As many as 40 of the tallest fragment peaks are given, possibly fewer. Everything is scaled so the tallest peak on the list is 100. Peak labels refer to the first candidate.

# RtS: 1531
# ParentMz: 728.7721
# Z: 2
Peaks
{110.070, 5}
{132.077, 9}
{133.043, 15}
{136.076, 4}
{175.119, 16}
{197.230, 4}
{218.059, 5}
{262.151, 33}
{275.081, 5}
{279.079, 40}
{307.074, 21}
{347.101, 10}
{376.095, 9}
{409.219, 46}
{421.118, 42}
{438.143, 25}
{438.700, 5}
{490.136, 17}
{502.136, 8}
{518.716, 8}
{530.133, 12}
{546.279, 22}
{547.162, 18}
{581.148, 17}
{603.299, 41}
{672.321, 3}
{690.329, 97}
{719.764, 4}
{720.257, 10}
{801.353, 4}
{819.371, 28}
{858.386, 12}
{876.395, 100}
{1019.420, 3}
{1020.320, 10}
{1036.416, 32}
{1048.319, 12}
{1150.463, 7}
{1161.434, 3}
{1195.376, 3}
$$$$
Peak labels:
m/z 175.119: y1 +R
m/z 262.151: y2 +S
m/z 409.219: y3 +F
m/z 546.279: y4 +H
m/z 603.299: y5 +G
m/z 690.329: y6 +S
m/z 819.371: y7 +E
m/z 876.395: y8 +G
m/z 438.700: y8 2+
m/z 1036.416: y9 +C[Carbamidomethyl]
m/z 518.716: y9 2+
m/z 1150.463: y10 +N
m/z 307.074: b2 +C[Pyro-carbamidomethyl]Y
m/z 421.118: b3 +N
m/z 581.148: b4 +C[Carbamidomethyl]
m/z 1048.319: b9
m/z 672.321: y6-H2O
m/z 858.386: y8-H2O
m/z 279.079: a2
m/z 719.764: prec-H2O 2+
m/z 720.257: prec-NH3 2+
m/z 218.059: int. C[Carbamidomethyl]G
m/z 275.081: int. NC[Carbamidomethyl]
m/z 347.101: int. C[Carbamidomethyl]GE
m/z 438.143: int. YNC[Carbamidomethyl]
m/z 110.070: imm(H)
m/z 133.043: imm(C(cam))
m/z 136.076: imm(Y)
Possible sequences:
1. C[Pyro-carbamidomethyl]YNC[Carbamidomethyl]GESGHFSR, probability 75%
Neutral mass: 1455.530 Da

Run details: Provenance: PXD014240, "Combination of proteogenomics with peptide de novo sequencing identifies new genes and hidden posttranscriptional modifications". Biological source: Sordaria macrospora. Conditions of this sample: strain: R19027 (wild type); genotype: wild type; genome: PRJNA391581; material: mycelium; time: 7 days; medium: BMM liquid medium; method: trypsin digestion, pH 8. Digested with trypsin.